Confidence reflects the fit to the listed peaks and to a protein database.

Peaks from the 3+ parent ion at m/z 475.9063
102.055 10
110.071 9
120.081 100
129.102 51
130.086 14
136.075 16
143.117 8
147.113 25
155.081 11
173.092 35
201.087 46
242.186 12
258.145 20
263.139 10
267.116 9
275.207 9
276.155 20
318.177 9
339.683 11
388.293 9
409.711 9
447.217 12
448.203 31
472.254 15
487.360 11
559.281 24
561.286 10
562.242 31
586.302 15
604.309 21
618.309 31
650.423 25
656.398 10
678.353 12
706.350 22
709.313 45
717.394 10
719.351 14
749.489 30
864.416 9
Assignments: 147.113 y_1+ +K, 318.177 y_3+ +NG, 447.217 y_4+ +E, 562.242 y_5+ +D, 709.313 y_6+ +F, 604.309 b_6+, 717.394 b_7+ +I, 129.102 y_1-H2O+, 130.086 y_1-NH3+, 586.302 b_6-H2O+, 102.055 imm(E), 120.081 imm(F)
Peptide candidates:
1. KVGMTSIFDENGK - 99%
Molecular formula: C61H100N16O21S; Cleavages seen: 6 of 12; Order not shown by the fragments: K1-S6, N11-G12
Probably mixed in: SRLDSFTGIGDEK [z=3] - 276.155 y_2+, 448.203 y_4+, 559.281 b_5+, 561.286 y_5+, 618.309 y_6+, 706.350 b_6+, 719.351 y_7+, 864.416 b_8+

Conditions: The sample comes from Maribacter sp. MAR_2009_72. The sample was digested using trypsin. Instrument: Q Exactive HF (fragmentation by HCD).